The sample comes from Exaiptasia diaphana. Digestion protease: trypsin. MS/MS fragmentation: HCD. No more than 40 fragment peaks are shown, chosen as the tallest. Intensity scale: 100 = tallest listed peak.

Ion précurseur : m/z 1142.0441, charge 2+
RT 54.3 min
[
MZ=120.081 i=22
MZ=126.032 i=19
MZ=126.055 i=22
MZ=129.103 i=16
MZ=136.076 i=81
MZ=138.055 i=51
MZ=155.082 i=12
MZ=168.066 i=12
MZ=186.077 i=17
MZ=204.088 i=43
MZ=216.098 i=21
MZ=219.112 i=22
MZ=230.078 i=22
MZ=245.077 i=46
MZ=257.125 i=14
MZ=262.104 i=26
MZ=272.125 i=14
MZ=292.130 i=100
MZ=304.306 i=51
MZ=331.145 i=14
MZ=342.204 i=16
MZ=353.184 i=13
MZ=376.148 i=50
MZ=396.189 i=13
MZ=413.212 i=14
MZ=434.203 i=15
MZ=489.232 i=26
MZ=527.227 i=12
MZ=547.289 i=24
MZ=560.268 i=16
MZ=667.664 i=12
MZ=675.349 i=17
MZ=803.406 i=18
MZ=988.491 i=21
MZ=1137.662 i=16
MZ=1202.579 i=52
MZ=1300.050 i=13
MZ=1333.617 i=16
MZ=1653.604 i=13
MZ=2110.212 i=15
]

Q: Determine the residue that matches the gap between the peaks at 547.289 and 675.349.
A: The separation is 128.060, consistent with glutamine (Q) at residue mass 128.059.

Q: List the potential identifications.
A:
#1 FASQLQQQGVDVYQMAIGGNE (99%)

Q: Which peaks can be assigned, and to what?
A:
m/z 262.104: y2
m/z 376.148: y4
m/z 489.232: y5
m/z 560.268: y6
m/z 219.112: b2
m/z 434.203: b4
m/z 547.289: b5
m/z 675.349: b6
m/z 803.406: b7
m/z 988.491: b9
m/z 1202.579: b11
m/z 245.077: y2-NH3
m/z 216.098: int(SQ)
m/z 257.125: int(QQ)
m/z 272.125: int(GVD)
m/z 292.130: int(YQ)
m/z 331.145: int(QMA)
m/z 413.212: int(QQGV)
m/z 120.081: Imm-F
m/z 136.076: Imm-Y

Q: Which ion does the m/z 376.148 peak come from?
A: Ion: y4. m/z: 376.148. Corresponds to the last 4 residues (GGNE), charge 1+.

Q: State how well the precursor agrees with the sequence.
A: The error is +4.3 ppm, given a calculated m/z of 1142.0391.

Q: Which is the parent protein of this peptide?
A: Uncharacterized protein (A0A913YGY0), residues 1447 to 1467.